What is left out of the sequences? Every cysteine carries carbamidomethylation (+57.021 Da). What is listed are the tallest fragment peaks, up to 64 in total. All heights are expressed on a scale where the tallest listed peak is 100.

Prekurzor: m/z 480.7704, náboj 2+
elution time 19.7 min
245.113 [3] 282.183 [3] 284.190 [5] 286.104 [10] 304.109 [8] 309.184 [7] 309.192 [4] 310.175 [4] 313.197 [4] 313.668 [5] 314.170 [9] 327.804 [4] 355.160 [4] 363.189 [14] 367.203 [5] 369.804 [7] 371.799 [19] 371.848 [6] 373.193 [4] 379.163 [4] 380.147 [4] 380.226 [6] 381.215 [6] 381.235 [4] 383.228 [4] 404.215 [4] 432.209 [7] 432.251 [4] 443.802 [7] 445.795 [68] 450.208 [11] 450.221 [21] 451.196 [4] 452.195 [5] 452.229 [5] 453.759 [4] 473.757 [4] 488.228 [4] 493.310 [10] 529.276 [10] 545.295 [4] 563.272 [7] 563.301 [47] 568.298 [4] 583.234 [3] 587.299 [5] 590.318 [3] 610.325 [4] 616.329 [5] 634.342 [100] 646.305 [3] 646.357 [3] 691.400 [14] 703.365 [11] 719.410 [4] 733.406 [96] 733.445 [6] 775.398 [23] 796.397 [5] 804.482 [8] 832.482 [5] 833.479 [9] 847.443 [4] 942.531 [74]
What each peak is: [(363.189, "y(3) +TDK"), (450.221, "y(4) +S"), (563.301, "y(5) +L"), (634.342, "y(6) +A"), (733.406, "y(7) +V"), (367.203, "y(7)(2+)"), (832.482, "y(8) +V"), (245.113, "y(2)-NH3"), (432.209, "y(4)-H2O"), (545.295, "y(5)-H2O"), (616.329, "y(6)-H2O"), (309.192, "b(3)-H2O"), (310.175, "b(3)-NH3"), (380.226, "b(4)-H2O"), (381.215, "b(4)-NH3"), (493.310, "b(5)-H2O")]
Ranking:
- QVVALSTDK, 0.99
Modifications: none | Calculated mass: 959.5288 Da | Intensity explained: 44% | From protein: UDP-N-acetylglucosamine 4,6-dehydratase (CCNA_00233, A0A0H3C4S3) | Protein positions: 135-143 | Precursor neutral mass: 959.526 Da | Order taken from the database: T7-K9

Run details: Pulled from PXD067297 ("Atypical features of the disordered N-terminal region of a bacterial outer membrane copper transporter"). Sample origin: Caulobacter vibrioides NA1000. Recorded for this sample: strain: NA1000; medium: PYE. The digestion used trypsin. Measurements were performed with timsTOF Pro as the instrument.